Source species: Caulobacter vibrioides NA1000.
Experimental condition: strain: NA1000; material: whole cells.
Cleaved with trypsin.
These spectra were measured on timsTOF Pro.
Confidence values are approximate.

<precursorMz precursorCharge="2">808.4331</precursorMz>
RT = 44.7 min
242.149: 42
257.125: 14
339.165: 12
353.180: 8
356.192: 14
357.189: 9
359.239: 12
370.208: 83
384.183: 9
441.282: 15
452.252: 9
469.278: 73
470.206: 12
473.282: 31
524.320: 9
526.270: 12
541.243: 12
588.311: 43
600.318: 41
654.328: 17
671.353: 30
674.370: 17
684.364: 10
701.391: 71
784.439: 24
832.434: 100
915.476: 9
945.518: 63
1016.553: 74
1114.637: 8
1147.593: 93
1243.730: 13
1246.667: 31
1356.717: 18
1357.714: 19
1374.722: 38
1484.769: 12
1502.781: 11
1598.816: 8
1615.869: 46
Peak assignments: y_3 +AIR (359.239); y_4 +N (473.282); y_5 +D (588.311); y_6 +L (701.391); y_7 +M (832.434); y_8 +L (945.518); y_9 +A (1016.553); y_10 +M (1147.593); y_11 +V (1246.667); y_12 +Q (1374.722); y_13 +Q (1502.781); b_2 +LQ (242.149); b_3 +Q (370.208); b_4 +V (469.278); b_5 +M (600.318); b_6 +A (671.353); b_7 +L (784.439); b_8 +M (915.476); y_6-NH3 (684.364); y_12-H2O (1356.717); y_13-H2O (1484.769); b_3-NH3 (353.180); b_4-NH3 (452.252); b_6-NH3 (654.328); a_4 (441.282); precursor (1615.869); QQ internal (257.125); QQV internal (356.192); y_12-H2O isotope (1357.714)
Candidate: LQQVMALMLDNAIR [very high, 99%]
Modifications: none
Molecular formula: C69H122N20O20S2
Intensity explained: 90%
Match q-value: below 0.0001
Protein match: histidine kinase (CCNA_01352, A0A0H3C728)
Location: 425-438
Measured neutral mass: 1614.852 Da